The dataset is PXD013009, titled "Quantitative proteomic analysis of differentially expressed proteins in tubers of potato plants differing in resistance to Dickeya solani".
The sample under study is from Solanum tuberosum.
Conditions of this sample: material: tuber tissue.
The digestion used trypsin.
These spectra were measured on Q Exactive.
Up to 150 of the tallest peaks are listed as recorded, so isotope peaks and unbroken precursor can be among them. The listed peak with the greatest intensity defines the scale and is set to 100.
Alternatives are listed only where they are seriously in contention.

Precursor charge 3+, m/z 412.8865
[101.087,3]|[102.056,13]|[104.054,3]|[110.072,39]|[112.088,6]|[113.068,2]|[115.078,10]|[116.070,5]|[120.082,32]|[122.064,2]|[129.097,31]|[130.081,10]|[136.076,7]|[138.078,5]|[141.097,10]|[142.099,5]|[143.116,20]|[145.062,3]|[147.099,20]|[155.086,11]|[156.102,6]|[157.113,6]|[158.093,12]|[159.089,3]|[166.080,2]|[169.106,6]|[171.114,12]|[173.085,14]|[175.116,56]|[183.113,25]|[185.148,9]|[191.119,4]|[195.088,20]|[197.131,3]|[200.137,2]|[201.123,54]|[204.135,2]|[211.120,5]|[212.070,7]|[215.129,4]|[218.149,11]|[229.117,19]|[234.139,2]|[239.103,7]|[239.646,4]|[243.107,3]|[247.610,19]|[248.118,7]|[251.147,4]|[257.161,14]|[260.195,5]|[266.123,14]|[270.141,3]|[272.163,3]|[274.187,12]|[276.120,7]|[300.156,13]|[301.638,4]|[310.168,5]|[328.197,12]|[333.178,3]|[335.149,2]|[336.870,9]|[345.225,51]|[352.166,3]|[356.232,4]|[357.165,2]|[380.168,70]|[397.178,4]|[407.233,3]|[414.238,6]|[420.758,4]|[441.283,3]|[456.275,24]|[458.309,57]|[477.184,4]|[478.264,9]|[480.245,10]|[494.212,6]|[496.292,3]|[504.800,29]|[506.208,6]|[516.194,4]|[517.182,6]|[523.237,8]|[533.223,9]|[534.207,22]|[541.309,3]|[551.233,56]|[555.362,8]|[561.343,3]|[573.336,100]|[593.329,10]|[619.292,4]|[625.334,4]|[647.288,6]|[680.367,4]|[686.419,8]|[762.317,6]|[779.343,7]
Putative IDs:
1) HGANNGLDIAVR (confidence 99%)
Molecular formula: C51H85N19O17 | Error: +0.5 ppm | Explained intensity: 56% | Bond coverage: 9 of 11 | Order not shown by the fragments: H1-G2, V11-R12
Fragment ions: 110.072 (Imm-H), 112.088 (Imm-R-NH3), 143.116 (internal-GL-CO), 158.093 (y1-NH3), 171.114 (internal-GL), 195.088 (b2), 201.123 (internal-LD-CO), 229.117 (internal-LD), 243.107 (internal-GAN), 247.610 (b5²⁺), 257.161 (y2-NH3), 266.123 (b3), 274.187 (y2), 276.120 (b6²⁺), 300.156 (internal-DIA), 328.197 (y3-NH3), 345.225 (y3), 380.168 (b4), 441.283 (y4-NH3), 458.309 (y4), 477.184 (b5-NH3), 494.212 (b5), 523.237 (a6), 533.223 (b6-H2O), 534.207 (b6-NH3), 551.233 (b6), 573.336 (y5), 647.288 (b7-NH3), 686.419 (y6), 762.317 (b8-NH3), 779.343 (b8)